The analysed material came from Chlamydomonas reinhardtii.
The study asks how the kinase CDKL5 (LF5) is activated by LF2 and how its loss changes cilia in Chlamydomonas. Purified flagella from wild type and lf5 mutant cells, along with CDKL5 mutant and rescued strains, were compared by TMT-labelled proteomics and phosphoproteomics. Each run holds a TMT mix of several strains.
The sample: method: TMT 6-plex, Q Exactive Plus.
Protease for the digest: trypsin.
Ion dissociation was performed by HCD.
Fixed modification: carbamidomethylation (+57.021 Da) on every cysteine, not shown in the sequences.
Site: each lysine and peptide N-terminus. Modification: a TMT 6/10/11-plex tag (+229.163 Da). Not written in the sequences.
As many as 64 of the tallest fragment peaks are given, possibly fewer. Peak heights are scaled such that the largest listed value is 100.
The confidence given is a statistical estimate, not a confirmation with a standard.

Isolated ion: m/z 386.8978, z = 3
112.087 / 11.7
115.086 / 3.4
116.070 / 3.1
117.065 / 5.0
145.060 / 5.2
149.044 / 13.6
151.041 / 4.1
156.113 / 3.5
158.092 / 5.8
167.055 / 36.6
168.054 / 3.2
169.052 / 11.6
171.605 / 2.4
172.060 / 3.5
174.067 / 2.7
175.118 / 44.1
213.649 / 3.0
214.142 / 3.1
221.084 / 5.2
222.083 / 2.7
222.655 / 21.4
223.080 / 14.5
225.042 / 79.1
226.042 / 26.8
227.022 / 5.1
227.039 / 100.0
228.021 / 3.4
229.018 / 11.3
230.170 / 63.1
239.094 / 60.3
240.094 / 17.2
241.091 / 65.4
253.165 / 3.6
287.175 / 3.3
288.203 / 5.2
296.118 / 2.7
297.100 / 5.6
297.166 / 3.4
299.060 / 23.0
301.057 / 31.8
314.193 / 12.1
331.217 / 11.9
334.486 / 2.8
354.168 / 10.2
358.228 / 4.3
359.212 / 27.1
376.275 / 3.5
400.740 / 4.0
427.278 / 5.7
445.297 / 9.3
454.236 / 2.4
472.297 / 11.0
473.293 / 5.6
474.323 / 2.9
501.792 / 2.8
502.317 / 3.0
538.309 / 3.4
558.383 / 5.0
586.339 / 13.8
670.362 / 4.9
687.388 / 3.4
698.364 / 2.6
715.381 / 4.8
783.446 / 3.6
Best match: EINELRR
ID confidence: very strong
PTMs: only the fixed ones
Precursor error: -0.3 ppm
Share of listed intensity explained: 29%
Residues the ladder does not order: none
Annotated peaks:
- 175.118: y1
- 331.217: y2
- 222.655: y3++
- 287.175: y4++
- 687.388: y5
- 400.740: y6++
- 359.212: b1
- 472.297: b2
- 586.339: b3
- 715.381: b4
- 158.092: y1-NH3
- 314.193: y2-NH3
- 427.278: y3-NH3
- 214.142: y3-NH3++
- 670.362: y5-NH3
- 783.446: y6-NH3
- 112.087: Imm-R-NH3
- 230.170: tag ion